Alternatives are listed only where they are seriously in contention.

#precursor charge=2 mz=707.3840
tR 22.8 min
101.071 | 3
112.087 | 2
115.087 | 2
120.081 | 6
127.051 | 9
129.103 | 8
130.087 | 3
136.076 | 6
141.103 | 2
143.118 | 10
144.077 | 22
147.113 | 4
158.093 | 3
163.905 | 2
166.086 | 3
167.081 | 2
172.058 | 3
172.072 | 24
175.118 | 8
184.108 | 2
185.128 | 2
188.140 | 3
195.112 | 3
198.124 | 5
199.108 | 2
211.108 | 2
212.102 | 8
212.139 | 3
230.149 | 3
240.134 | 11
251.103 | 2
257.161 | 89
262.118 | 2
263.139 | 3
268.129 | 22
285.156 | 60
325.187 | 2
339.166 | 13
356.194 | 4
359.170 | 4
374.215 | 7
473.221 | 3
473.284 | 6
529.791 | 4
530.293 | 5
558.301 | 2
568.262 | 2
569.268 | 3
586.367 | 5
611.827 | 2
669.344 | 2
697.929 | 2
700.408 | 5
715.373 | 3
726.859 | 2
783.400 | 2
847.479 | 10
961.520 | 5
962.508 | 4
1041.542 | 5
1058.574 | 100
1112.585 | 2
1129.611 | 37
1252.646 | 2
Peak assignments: 175.12: y1, 374.22: y4, 473.28: y5, 586.37: y6, 700.41: y7, 847.48: y8, 961.52: y9, 1058.57: y10, 529.79: y10++, 1129.61: y11, 172.07: b1, 285.16: b2, 356.19: b3, 158.09: y1-NH3, 1041.54: y10-NH3, 1112.59: y11-NH3, 268.13: b2-NH3, 339.17: b3-NH3, 144.08: a1, 257.16: a2, 184.11: internal PN-CO, 185.13: internal LA, 212.10: internal PN, 262.12: internal NF, 359.17: internal PNF, 112.09: immonium R-NH3, 120.08: immonium F, 530.29: y10++ M+1
Proposed peptide: (cam)-NLAPNFNLVGAAR
Certainty: likely
Measured neutral mass: 1412.753 Da

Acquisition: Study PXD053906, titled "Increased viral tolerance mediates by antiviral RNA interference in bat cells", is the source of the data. The sample was prepared from Pteropus alecto. Experimental condition: strain: PaKi (bat kidney cell line); material: cell lysate immunoprecipitate; treatment: Sindbis virus (SINV-GFP) infection; dose: MOI 0.5; time: 24 h post infection; extract: J2 anti-dsRNA antibody pull-down. Protease for the digest: trypsin. Measured on Q Exactive HF (HCD).